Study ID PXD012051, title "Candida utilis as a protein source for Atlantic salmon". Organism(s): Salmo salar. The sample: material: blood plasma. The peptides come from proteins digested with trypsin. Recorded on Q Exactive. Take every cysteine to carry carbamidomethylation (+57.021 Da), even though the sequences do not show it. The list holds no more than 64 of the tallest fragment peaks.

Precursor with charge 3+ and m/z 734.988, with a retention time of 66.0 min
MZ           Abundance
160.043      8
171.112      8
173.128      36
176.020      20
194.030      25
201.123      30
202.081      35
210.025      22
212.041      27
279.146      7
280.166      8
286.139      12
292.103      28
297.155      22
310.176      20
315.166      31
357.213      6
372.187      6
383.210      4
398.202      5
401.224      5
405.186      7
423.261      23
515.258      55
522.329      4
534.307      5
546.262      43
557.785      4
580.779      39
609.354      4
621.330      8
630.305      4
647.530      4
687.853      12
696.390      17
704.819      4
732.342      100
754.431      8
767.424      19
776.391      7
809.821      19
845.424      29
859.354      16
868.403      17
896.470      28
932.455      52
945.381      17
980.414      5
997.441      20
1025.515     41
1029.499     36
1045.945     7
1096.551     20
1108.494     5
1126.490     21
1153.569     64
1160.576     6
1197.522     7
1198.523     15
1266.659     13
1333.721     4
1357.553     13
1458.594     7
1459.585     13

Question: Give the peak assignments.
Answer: y4 = 534.307, y7 +SCS = 868.403, y8 +E = 997.441, y9 +E = 1126.490, y10 +A = 1197.522, y11 +C = 1357.553, y12 +T = 1458.594, y13^2 +C = 809.821, y14^2 +V = 859.354, y16^2 +GD = 945.381, b2 +LS = 201.123, y8-NH3 = 980.414, a2 = 173.128

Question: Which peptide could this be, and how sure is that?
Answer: LSLGDVCTCAEESCSMQKK - 99%